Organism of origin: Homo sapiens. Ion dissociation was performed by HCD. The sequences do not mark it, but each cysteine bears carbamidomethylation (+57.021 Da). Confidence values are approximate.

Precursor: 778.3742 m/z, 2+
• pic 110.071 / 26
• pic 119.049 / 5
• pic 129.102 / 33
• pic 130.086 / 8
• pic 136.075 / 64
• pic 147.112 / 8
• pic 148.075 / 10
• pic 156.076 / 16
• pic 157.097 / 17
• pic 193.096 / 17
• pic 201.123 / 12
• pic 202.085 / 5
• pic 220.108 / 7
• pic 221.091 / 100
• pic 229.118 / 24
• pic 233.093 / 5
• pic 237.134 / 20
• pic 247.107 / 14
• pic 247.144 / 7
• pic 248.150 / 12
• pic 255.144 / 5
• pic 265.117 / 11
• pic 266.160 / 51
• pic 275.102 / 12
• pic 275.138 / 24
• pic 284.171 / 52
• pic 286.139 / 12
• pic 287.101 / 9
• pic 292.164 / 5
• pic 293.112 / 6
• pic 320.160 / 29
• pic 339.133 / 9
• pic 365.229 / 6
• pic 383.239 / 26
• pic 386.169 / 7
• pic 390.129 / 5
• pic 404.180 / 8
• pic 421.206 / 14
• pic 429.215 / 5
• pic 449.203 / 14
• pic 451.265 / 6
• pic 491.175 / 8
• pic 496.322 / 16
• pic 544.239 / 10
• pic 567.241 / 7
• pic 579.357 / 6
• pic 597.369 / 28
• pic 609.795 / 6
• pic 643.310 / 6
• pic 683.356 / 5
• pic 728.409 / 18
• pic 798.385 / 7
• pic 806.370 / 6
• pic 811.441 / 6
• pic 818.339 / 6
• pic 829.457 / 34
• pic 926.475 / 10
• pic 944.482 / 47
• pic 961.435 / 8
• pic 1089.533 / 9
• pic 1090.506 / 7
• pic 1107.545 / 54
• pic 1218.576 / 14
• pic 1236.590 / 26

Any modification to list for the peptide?
No, there is none to report.

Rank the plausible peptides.
1) YGVEYDTMTLVHK (prob. 0.99)

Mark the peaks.
immonium H at 110.07; y1-H2O at 129.10; y1-NH3 at 130.09; immonium Y at 136.08; y1 at 147.11; internal GV at 157.10; a2 at 193.10; internal VE-CO at 201.12; b2 at 221.09; internal VE at 229.12; internal TM at 233.09; internal VH at 237.13; internal EY-CO at 265.12; y2-H2O at 266.16; internal EY-H2O at 275.10; y2 at 284.17; internal GVE at 286.14; a3 at 292.16; internal EY at 293.11; b3 at 320.16; y3-H2O at 365.23; y3 at 383.24; a4 at 421.21; b4 at 449.20; internal TLVH at 451.27; y4 at 496.32; y5-H2O at 579.36; y5 at 597.37; y10-H2O++ at 609.80; y6 at 728.41; y7-H2O at 811.44; y7 at 829.46; y8-H2O at 926.48; y8 at 944.48; y9-H2O at 1089.53; y9 at 1107.55; y10-H2O at 1218.58; y10 at 1236.59

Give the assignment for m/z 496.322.
m/z 496.322 is labelled y4, which refers to the last 4 residues (LVHK), charge 1+.

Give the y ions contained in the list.
y1, y2, y3, y4, y5, y6, y7, y8, y9 and y10.